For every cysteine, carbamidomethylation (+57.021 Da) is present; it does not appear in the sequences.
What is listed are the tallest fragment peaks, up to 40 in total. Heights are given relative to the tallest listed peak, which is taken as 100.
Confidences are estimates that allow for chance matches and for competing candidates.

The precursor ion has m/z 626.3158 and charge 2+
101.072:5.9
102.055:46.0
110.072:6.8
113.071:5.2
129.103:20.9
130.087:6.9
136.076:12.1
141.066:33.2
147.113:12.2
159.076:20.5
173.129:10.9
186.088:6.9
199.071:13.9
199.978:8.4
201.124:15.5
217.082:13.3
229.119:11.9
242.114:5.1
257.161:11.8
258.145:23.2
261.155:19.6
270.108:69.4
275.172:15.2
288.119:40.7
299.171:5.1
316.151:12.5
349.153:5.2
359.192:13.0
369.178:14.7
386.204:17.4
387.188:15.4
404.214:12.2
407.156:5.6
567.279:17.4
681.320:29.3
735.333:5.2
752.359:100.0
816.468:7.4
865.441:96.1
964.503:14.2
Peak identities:
147.113 → y(1)
275.172 → y(2)
404.214 → y(3)
567.279 → y(4)
681.320 → y(5)
752.359 → y(6)
865.441 → y(7)
964.503 → y(8)
159.076 → b(2)
288.119 → b(3)
387.188 → b(4)
129.103 → y(1)-H2O
130.087 → y(1)-NH3
257.161 → y(2)-H2O
258.145 → y(2)-NH3
386.204 → y(3)-H2O
735.333 → y(6)-NH3
141.066 → b(2)-H2O
270.108 → b(3)-H2O
369.178 → b(4)-H2O
359.192 → a(4)
186.088 → internal AN
199.071 → internal SE-H2O
201.124 → internal EV-CO
217.082 → internal SE
229.119 → internal EV
299.171 → internal LAN
316.151 → internal SEV
349.153 → internal ANY
407.156 → internal NYE
101.072 → imm(Q)
102.055 → imm(E)
136.076 → imm(Y)
Ranking: {"ASEVLANYEQK": 0.99}
Modifications: none
Calculated mass: 1250.6143 Da
Precursor error: +2.2 ppm
Share of listed intensity explained: 92%
Bond coverage: 9 of 10
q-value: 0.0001
Measured neutral mass: 1250.617 Da
Order not shown by the fragments: A1-S2

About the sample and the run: Species of origin: Schistosoma mansoni. Experimental condition: material: esophageal fragment; time: adult, 45 days after mouse infection. Proteins were subjected to digestion with trypsin.